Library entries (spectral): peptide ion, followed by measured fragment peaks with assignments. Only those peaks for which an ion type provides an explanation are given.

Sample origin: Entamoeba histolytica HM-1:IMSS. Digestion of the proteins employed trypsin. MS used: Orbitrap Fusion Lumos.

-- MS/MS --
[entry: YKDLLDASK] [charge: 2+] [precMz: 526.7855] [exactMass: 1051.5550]
#Mass;Relative;Ion
129.102;10000;y1-H2O
130.086;699;y1-NH3
136.076;5381;Y immonium
147.113;1483;y1
234.145;873;y2
275.138;393;b2-NH3
292.166;649;b2
305.179;2156;y3
407.191;638;b3
420.209;866;y4
436.740;524;y8-NH3^2
445.253;1316;y8^2
457.230;448;internal DLLD
533.293;656;y5
646.376;939;y6
743.392;386;y7-H2O
761.403;5625;y7
889.495;857;y8
Assignment confidence: 99%

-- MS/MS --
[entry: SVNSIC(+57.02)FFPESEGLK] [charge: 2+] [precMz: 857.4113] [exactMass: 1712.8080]
#Mass;Relative;Ion
159.113;4497;a2
173.128;452;internal SI-CO
174.087;666;internal NS-CO
184.072;1675;internal NS-H2O
187.108;3318;b2
201.123;466;internal SI
202.082;2068;internal NS
214.119;474;internal VN
227.103;750;internal PE
274.121;427;internal IC(+57.02)
280.112;540;internal C(+57.02)F-CO
283.141;486;b3-H2O
297.156;1047;internal NSI-H2O
301.151;1871;b3
308.106;815;internal C(+57.02)F
314.133;337;internal PES
315.166;870;internal NSI
317.218;1375;y3
370.172;4131;b4-H2O
388.183;2151;b4
392.197;1024;internal FFP
443.177;558;internal PESE
446.261;672;y4
455.175;688;internal C(+57.02)FF
483.257;928;b5-H2O
533.293;2251;y5
613.280;639;internal PESEGL
662.338;373;y6
741.378;580;y7-H2O
759.388;10000;y7
888.446;327;y8-H2O
906.456;4504;y8
1053.524;3496;y9
1195.543;376;y10-H2O
1196.532;784;y10-NH3
1213.556;9390;y10
1326.638;1541;y11
1413.671;1138;y12
1527.712;652;y13
Assignment confidence: 99%

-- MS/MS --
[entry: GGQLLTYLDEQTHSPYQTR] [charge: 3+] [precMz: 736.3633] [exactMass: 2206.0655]
#Mass;Relative;Ion
175.119;1926;y1
186.087;1170;internal GQ
197.128;1004;internal LT-H2O
199.181;959;internal LL-CO
201.123;2907;internal LD-CO
215.114;1097;a3
215.139;809;internal LT
227.176;704;internal LL
229.118;1205;internal LD
237.123;2381;internal TY-CO
242.150;789;internal QL
243.109;10000;b3
265.119;1753;internal TY
328.198;1352;a4
356.193;3651;b4
360.192;985;internal LTY-H2O
378.202;752;internal LTY
404.225;612;y3
441.281;862;a5
469.277;792;b5
614.789;937;y10-H2O^2
623.794;1207;y10^2
664.341;6758;y5
681.306;1970;y11^2
751.373;5593;y6
810.376;673;y13-H2O^2
819.379;3450;y13^2
860.899;999;y14-H2O^2
861.399;1780;y14-NH3^2
869.905;5446;y14^2
888.432;4302;y7
917.442;870;y15-H2O^2
917.943;1336;y15-H2O^2 13C
926.448;2692;y15^2
982.990;706;y16^2
983.492;1281;y16^2 13C
989.479;3262;y8
1117.537;1691;y9
1246.579;1374;y10
1361.605;2439;y11
1474.697;1149;y12
Assignment confidence: 99%